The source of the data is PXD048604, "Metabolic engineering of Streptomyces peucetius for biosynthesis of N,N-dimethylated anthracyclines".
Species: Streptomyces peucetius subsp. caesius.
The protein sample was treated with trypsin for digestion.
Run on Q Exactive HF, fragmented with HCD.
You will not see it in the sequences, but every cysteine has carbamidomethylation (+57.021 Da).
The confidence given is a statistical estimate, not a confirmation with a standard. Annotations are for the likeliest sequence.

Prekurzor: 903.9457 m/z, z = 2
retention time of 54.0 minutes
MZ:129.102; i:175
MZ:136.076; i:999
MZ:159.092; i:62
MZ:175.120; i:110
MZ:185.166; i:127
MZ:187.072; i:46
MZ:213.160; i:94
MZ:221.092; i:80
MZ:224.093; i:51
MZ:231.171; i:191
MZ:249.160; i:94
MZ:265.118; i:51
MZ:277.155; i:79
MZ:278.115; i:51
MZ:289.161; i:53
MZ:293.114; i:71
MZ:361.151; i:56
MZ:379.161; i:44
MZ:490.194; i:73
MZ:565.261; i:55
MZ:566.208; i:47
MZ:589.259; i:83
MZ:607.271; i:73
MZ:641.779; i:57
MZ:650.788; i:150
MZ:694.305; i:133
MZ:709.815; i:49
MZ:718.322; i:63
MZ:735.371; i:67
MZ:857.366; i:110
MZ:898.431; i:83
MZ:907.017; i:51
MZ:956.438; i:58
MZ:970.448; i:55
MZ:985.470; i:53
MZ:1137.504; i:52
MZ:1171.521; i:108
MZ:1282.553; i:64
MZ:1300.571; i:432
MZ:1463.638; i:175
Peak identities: 231.17 y2 +VL, 221.09 b2 +YG, 278.12 b3 +G, 379.16 b4 +T, 607.27 b6 +EV, 735.37 b7 +K, 898.43 b8 +Y, 985.47 b9 +S, 1171.52 b11 +GE, 1300.57 b12 +E, 650.79 b12++, 1463.64 b13 +Y, 213.16 y2-H2O, 361.15 b4-H2O, 490.19 b5-H2O, 589.26 b6-H2O, 1282.55 b12-H2O, 641.78 b12-H2O++, 187.07 internal GE, 249.16 internal YL-CO, 265.12 internal EY-CO, 277.16 internal YL, 293.11 internal EY, 136.08 imm. Y
Suggested sequence: YGGTEVKYSGEEYLVL (prob. 99%)
Chemical formula: C83H123N17O28
Monoisotopic mass: 1805.8723 Da
Share of listed intensity explained: 72%
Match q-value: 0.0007
Species: Streptomyces peucetius
Measured neutral mass: 1805.877 Da
Specificity: one end was not made by the enzyme